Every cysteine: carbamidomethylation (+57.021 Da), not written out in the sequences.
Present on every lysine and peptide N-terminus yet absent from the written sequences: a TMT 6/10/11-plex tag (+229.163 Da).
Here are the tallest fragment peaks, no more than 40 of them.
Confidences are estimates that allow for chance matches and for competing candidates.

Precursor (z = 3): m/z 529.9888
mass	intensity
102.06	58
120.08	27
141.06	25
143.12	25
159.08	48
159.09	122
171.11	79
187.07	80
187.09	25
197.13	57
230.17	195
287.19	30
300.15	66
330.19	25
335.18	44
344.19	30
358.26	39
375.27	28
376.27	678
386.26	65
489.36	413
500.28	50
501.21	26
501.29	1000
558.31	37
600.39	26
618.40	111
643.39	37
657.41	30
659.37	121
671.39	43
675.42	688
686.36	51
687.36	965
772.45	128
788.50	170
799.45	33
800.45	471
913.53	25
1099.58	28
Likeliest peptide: GVDWILGEIK [very strong, 99%]
Calculated mass: 1586.9438 Da
Precursor error: +0.5 ppm
Cleavages seen: 9 of 9
Taxon: Gallus gallus
Precursor neutral mass: 1586.945 Da
Order not fixed by the main ion series: none
Peak assignments: 501.29 b3 | 687.36 b4 | 675.42 y4 | 376.27 y1 | 800.45 b5 | 489.36 y2 | 230.17 tag ion | 788.50 y5 | 772.45 a5 | 159.09 imm W | 659.37 a4 | 618.40 y3 | 187.07 int(GE) | 171.11 int(LG) | 300.15 int(LGE) | 386.26 b2 | 102.06 imm E | 159.08 int(GE-CO) | 358.26 a2 | 287.19 b1 | 657.41 y4-H2O | 600.39 y3-H2O | 913.53 b6 | 143.12 int(LG-CO)

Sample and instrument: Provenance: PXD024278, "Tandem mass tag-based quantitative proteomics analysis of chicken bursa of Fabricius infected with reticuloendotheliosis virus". Organism: Gallus gallus. Experimental condition: strain: specific-pathogen-free chicken; material: bursa of Fabricius; fraction: 5. enzyme=trypsin. Measured on Q Exactive Plus (HCD).